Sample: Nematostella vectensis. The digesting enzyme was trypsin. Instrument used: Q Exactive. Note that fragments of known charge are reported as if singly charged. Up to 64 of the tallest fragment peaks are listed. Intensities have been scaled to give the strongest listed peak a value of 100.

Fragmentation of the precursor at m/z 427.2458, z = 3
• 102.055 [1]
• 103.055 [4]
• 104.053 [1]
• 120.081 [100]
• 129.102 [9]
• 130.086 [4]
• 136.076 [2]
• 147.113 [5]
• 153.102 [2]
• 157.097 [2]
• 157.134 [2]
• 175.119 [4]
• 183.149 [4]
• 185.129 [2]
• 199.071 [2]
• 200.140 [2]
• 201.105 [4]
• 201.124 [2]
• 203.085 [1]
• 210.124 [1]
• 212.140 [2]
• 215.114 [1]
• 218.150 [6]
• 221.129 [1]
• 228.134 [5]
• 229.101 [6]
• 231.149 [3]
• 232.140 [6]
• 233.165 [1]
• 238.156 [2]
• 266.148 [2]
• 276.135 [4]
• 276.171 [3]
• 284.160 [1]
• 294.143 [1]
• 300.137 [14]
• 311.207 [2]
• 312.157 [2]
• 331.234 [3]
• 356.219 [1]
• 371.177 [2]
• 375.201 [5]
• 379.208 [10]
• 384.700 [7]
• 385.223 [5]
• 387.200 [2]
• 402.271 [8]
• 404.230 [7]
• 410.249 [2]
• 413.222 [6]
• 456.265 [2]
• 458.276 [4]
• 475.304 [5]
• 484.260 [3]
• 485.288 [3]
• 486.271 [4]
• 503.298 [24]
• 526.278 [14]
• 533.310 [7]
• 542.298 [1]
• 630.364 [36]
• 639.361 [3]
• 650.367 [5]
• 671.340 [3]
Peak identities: imm F at 120.081 | y6 at 630.364 | b4 at 503.298 | internal PMA at 300.137 | y1-H2O at 129.102 | y4 at 402.271 | b3 at 404.230 | y5 at 533.310 | y2 at 218.150 | internal PM at 229.101 | internal PMAL at 413.222 | y1 at 147.113 | a4 at 475.304 | internal QV at 228.134 | internal FQV at 375.201 | b5 at 650.367 | internal FQ at 276.135 | b4-NH3 at 486.271 | internal PM-CO at 201.105 | y1-NH3 at 130.086 | y3 at 331.234 | internal PMALA at 484.260 | b2 at 276.171 | b4-H2O at 485.288 | y2-NH3 at 201.124 | b3-NH3 at 387.200 | y2-H2O at 200.140 | internal AL at 185.129 | internal AL-CO at 157.134 | internal MA at 203.085 | imm M at 104.053
Candidates: {"KFQVFPMALAK": 0.99}
PTMs: none
Formula: C62H98N14O13S
Theoretical neutral mass: 1278.7159 Da
Precursor mass error: -0.2 ppm
Share of listed intensity explained: 74%
Bonds covered: 9 of 10
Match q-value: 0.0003
Protein: Uncharacterized protein (NEMVEDRAFT_v1g248025, A7SXZ3)
Location: 228-238
Organism: Nematostella vectensis
Neutral mass: 1278.716 Da